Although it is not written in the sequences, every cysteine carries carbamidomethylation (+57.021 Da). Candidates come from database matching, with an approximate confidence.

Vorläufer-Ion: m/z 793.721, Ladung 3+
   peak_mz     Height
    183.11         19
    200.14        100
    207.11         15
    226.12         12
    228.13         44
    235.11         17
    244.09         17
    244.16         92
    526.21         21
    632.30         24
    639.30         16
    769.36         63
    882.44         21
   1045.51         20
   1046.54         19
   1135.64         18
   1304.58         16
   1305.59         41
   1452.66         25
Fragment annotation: 244.16 [y2] | 632.30 [y5] | 769.36 [y6] | 882.44 [y7] | 1045.51 [y8] | 228.13 [b2] | 200.14 [a2] | 244.09 [internal-NE] | 526.21 [internal-HMQE]
Leading candidate: NLNETDKIFGAMYLHMQEPK - 90%
Modified residues: none
Matched intensity: 67%
Backbone bonds with an ion: 6 of 19
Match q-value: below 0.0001
Neutral mass: 2378.141 Da

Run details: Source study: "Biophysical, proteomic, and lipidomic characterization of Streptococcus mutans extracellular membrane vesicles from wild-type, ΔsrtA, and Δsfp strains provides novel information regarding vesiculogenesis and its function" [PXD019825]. Taxon: Streptococcus mutans serotype C. The proteins had been digested by trypsin. The instrument was Q Exactive HF.